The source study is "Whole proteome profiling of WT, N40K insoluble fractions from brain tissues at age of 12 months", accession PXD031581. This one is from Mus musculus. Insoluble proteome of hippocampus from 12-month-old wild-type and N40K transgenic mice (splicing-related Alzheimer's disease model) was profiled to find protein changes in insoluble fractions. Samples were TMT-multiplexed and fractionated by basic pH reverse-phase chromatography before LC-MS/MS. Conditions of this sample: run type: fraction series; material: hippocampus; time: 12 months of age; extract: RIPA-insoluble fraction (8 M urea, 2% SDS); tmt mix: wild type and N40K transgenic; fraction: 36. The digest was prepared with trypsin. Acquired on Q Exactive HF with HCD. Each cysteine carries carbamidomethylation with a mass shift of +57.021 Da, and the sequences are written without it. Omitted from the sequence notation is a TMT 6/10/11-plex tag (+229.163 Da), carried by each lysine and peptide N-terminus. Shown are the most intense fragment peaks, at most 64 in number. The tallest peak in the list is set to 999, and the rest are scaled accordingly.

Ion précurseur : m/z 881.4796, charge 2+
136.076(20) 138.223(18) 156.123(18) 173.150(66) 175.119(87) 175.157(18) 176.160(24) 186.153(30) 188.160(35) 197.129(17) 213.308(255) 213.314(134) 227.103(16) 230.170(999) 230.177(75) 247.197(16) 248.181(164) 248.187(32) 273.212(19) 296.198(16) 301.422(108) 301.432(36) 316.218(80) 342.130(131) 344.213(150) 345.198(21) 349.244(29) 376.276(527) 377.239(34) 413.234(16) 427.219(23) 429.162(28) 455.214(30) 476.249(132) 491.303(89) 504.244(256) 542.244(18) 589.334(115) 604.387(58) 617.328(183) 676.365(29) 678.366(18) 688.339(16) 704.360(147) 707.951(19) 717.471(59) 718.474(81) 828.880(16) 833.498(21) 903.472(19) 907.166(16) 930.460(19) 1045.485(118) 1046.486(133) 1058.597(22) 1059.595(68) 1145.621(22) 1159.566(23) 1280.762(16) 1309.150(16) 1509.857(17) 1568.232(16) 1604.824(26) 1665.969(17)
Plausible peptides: {"NCLSPEDIIDK": 0.99}
Modified residues: only the fixed ones; Formula: C70[13C]8H130N16[15N]2O25S; Calculated monoisotopic mass: 1760.9384 Da; Precursor mass error: +3.5 ppm; Intensity explained: 66%; Backbone bonds with an ion: 9 of 10; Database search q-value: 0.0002; Source protein: Trafficking protein particle complex subunit 9 (Trappc9, Q3U0M1); Species: Mus musculus; Measured neutral mass: 1760.945 Da; Residues the ladder does not order: P5-E6
Annotated peaks:
m/z 376.276: y1
m/z 491.303: y2
m/z 604.387: y3
m/z 717.471: y4
m/z 1058.597: y7
m/z 1145.621: y8
m/z 344.213: b1
m/z 504.244: b2
m/z 617.328: b3
m/z 704.360: b4
m/z 930.460: b6
m/z 1045.485: b7
m/z 316.218: a1
m/z 476.249: a2
m/z 589.334: a3
m/z 676.365: a4
m/z 342.130: internal PED
m/z 427.219: internal LSPE
m/z 429.162: internal SPED
m/z 455.214: internal PEDI
m/z 230.170: tag ion
m/z 1046.486: b7 13C